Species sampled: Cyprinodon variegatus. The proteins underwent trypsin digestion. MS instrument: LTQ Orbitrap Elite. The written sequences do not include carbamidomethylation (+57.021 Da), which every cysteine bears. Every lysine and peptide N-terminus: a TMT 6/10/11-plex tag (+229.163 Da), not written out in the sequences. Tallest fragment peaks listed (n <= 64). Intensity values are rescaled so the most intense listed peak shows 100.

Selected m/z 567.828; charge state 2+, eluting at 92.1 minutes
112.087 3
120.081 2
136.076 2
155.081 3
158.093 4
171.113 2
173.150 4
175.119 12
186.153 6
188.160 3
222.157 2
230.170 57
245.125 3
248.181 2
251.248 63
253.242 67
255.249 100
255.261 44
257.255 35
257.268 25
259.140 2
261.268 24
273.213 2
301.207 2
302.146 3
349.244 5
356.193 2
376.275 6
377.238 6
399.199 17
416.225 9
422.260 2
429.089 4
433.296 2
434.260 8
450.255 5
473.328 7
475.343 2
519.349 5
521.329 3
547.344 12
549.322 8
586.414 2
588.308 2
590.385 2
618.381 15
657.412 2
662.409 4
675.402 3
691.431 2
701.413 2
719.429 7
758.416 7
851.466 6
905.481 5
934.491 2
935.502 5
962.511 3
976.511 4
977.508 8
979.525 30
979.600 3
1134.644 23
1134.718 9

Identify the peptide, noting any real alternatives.
FGLATPGSR
P(correct): 0.99

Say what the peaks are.
112.087: R-NH3 immonium, 120.081: F immonium, 158.093: y_1-NH3+, 175.119: y_1+, 230.170: intact tag, 245.125: y_2-NH3+, 259.140: y_5++, 302.146: y_3-NH3+, 349.244: a_1+, 377.238: b_1+, 399.199: y_4-NH3+, 416.225: y_4+, 434.260: b_2+, 519.349: a_3+, 547.344: b_3+, 588.308: y_6+, 590.385: a_4+, 618.381: b_4+, 691.431: a_5+, 701.413: b_5-H2O+, 719.429: b_5+, 758.416: y_8+, 1134.644: precursor+

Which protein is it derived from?
Oxygen-dependent coproporphyrinogen-III oxidase, mitochondrial (A0A3Q2EG19), residues 394 to 402.